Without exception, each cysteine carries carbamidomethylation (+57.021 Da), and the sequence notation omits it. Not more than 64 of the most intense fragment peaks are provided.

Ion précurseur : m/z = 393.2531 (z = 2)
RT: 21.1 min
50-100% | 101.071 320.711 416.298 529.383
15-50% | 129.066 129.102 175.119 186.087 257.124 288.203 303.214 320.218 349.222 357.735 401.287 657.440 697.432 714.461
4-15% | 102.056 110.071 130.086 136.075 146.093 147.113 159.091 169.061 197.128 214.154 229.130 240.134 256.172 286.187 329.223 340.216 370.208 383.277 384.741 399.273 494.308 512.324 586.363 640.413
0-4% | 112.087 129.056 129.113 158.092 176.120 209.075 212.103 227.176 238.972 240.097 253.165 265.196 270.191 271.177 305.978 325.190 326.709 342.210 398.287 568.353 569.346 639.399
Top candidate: AGQIIRK [very high]
Modified residues: none | Elemental formula: C34H64N12O9 | Calculated monoisotopic mass: 784.4919 Da | Matched intensity: 75% | Bonds covered: 6 of 6 | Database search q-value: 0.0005 | Protein match: Inositol monophosphatase 2 (IMPA2, O14732) | Residues: 30-36 | Taxon: Homo sapiens
Assigned peaks: 147.113 = y1, 303.214 = y2, 416.298 = y3, 529.383 = y4, 265.196 = y4^2, 657.440 = y5, 329.223 = y5^2, 714.461 = y6, 357.735 = y6^2, 129.066 = b2, 257.124 = b3, 370.208 = b4, 639.399 = b6, 129.102 = y1-H2O, 130.086 = y1-NH3, 286.187 = y2-NH3, 398.287 = y3-H2O, 399.273 = y3-NH3, 640.413 = y5-NH3, 320.711 = y5-NH3^2, 697.432 = y6-NH3, 349.222 = y6-NH3^2, 240.097 = b3-NH3, 101.071 = a2, 229.130 = a3, 384.741 = parent-NH3^2, 158.092 = internal GQ-CO, 186.087 = internal GQ, 227.176 = internal II, 270.191 = internal IR, 383.277 = internal IIR, 112.087 = imm R-NH3, 129.113 = imm R

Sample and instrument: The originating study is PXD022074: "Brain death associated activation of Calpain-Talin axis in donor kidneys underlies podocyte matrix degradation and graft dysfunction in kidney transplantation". Sampled organism(s): Homo sapiens. Recorded for this sample: run type: fraction series; material: kidney cortex biopsy, pooled; fraction: gel slice 17. The proteins were cleaved with trypsin. The instrument in this experiment was Q Exactive HF.